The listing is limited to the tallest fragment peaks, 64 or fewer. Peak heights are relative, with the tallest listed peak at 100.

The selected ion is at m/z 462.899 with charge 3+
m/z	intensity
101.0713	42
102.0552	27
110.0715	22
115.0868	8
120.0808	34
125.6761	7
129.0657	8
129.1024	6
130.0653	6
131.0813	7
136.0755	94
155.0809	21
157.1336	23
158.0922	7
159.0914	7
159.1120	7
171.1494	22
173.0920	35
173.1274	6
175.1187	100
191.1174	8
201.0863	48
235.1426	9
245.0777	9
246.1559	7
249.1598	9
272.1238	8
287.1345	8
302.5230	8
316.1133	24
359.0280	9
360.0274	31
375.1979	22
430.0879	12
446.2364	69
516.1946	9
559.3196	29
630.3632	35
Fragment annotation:
101.0713: imm(Q)
102.0552: imm(E)
158.0922: y1-NH3
173.0920: a2
175.1187: y1
201.0863: b2
245.0777: int ED
272.1238: b3
287.1345: y2-NH3
316.1133: int AED
375.1979: y3
446.2364: y4
516.1946: b5
559.3196: y5
630.3632: y6
Peptide: AEAEDLQALAAER
Chance of being right: 0.99
Monoisotopic mass: 1385.6787 Da
Cleavages seen: 8 of 12
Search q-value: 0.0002
Observed mass: 1385.675 Da
Stretches of unproven order: A1-E2, E4-D5, L6-Q7, A11-E12

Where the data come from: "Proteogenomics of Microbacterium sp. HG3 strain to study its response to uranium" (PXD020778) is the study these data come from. Sample from Microbacterium sp. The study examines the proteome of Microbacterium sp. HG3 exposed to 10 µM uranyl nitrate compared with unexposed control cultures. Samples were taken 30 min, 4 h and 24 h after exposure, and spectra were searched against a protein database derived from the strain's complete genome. Experimental condition: strain: HG3. The proteins had been digested by trypsin. Data were collected on Q Exactive HF.